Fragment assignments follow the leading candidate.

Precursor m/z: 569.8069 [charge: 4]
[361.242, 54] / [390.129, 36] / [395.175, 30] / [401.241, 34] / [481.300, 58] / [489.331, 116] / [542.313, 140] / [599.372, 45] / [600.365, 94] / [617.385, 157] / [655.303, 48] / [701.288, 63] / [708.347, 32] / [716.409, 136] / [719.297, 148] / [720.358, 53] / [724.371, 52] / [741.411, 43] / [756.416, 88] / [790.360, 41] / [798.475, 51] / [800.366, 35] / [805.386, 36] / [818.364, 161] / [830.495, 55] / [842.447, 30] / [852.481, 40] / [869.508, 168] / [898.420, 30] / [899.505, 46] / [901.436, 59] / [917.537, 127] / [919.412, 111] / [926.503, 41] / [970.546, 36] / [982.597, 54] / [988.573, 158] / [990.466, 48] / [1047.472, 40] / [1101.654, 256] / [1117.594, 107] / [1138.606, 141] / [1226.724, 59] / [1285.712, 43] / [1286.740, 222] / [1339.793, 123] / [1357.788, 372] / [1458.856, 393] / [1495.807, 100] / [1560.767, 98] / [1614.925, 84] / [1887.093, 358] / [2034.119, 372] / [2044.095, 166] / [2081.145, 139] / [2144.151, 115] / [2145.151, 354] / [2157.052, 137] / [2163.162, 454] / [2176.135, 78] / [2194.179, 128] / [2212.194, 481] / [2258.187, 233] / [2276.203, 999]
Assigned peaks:
361.24 → y3
390.13 → b3
489.33 → y4
599.37 → y5-H2O
600.37 → y5-NH3
617.39 → y5
655.30 → b7-CH4SO
701.29 → b7-H2O
719.30 → b7
790.36 → a8
800.37 → b8-H2O
818.36 → b8
830.50 → y7
917.54 → y8
919.41 → b9
970.55 → y9-H2O
988.57 → y9
990.47 → b10
1047.47 → b11
1101.65 → y10
1138.61 → precursor 2+
1339.79 → y13-H2O
1357.79 → y13
1458.86 → y14
1560.77 → b16
1614.93 → y16
1887.09 → y19
2034.12 → y20
2044.10 → b20
2145.15 → y21-H2O
2163.16 → y21
2276.20 → precursor
Peptide: (ac)-AEM(ox)GSKGVTAGKIASNVQKKLT
Estimated probability: 0.99
Other contenders: none close
Chemical formula: C96H170N28O33S | Precursor error: -9.7 ppm | Explained intensity: 65% | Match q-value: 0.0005 | Protein match: Myc box-dependent-interacting protein 1 (Bin1, O08839) | Location: 2-23 | Measured neutral mass: 2275.198 Da

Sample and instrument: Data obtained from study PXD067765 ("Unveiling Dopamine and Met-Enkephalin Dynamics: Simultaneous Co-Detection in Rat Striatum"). The sample was prepared from Rattus norvegicus. No digest: the peptides were measured without adding a protease. The instrument was timsTOF Pro 2.